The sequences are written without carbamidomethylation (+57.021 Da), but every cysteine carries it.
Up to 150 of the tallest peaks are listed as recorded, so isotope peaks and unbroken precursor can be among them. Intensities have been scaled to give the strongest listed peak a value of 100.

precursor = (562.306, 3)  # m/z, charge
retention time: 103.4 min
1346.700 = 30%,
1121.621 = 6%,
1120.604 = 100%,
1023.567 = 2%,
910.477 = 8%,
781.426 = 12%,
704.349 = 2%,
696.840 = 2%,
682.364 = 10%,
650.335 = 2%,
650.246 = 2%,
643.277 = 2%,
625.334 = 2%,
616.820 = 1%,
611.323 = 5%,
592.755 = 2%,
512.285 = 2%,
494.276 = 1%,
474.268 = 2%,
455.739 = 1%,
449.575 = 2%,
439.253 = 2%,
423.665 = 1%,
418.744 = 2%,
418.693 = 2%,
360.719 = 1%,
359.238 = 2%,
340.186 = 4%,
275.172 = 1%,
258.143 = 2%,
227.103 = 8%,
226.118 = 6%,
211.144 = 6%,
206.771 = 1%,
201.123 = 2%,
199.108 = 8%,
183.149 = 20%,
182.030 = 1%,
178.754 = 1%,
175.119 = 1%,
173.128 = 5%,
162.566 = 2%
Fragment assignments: 175.119 y1 +R | 359.238 y3 +LA | 474.268 y4 +D | 611.323 y5 +H | 682.364 y6 +A | 781.426 y7 +V | 910.477 y8 +E | 455.739 y8(2+) | 1023.567 y9 +L | 512.285 y9(2+) | 1120.604 y10 +P | 625.334 y11(2+) +E | 1346.700 y12 +P | 226.118 b3 +GAP | 616.820 y11-17(2+) | 183.149 int. PL-28 | 199.108 int. PE-28 | 211.144 int. PL | 227.103 int. PE | 340.186 int. LPE | 439.253 int. PLEV
Suggested sequence: GAPLPEPLEVAHDLAR
Confidence in the match: confident
Calculated mass: 1683.8944 Da
Backbone bonds with an ion: 12 of 15
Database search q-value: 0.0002
Neutral mass: 1683.896 Da
Residues whose order the peaks leave open: G1-P3, L14-A15

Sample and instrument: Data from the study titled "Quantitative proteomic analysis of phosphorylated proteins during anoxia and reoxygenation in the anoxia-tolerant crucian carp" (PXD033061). Sample source (organism): Carassius carassius. Sample conditions: material: brain; extract: phosphopeptides (TiO2 enrichment). Digestion protease: trypsin. These spectra were measured on Q Exactive.